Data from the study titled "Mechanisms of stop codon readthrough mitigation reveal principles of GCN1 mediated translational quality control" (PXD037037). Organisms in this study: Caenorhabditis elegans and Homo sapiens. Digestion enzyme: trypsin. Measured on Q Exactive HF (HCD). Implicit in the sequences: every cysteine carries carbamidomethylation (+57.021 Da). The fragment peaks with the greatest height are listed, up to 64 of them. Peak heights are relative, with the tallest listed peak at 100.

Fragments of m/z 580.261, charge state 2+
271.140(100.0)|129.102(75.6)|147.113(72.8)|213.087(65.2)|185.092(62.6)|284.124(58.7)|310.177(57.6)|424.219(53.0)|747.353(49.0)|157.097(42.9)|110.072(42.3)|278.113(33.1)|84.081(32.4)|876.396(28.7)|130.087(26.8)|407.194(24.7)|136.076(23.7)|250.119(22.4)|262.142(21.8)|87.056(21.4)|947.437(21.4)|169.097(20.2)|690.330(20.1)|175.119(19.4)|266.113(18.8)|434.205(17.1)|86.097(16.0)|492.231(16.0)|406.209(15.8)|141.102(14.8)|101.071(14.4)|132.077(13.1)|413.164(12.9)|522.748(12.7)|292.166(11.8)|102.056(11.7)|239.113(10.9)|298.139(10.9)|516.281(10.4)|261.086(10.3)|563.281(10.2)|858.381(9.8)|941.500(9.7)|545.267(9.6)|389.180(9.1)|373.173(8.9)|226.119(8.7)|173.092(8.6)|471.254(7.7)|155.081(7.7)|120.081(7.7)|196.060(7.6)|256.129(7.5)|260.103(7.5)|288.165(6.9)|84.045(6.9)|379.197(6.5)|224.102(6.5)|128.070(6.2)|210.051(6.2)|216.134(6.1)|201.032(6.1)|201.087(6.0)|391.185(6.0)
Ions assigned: 147.113 -> y1, 262.142 -> y2, 391.185 -> y3, 492.231 -> y4, 690.330 -> y6, 747.353 -> y7, 876.396 -> y8, 947.437 -> y9, 522.748 -> y10(2+), 213.087 -> b2, 284.124 -> b3, 413.164 -> b4, 129.102 -> y1-18, 130.087 -> y1-17, 373.173 -> y3-18, 858.381 -> y8-18, 266.113 -> b3-18, 185.092 -> a2, 256.129 -> a3, 298.139 -> PAE internal, 84.045 -> Imm-E-18, 84.081 -> Imm-K-17, 102.056 -> Imm-E
Likeliest peptide: DPAEGPTTEDK
Confidence in the match: 99%
Close rivals: none in contention
Chemical formula: C47H74N12O22; Monoisotopic mass: 1158.5041 Da; Matched intensity: 47%; Bonds covered: 9 of 10; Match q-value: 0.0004; From protein: Serine protease K12H4.7 (CELE_F19C7.2, Q19589); Taxon: Caenorhabditis elegans; Observed mass: 1158.507 Da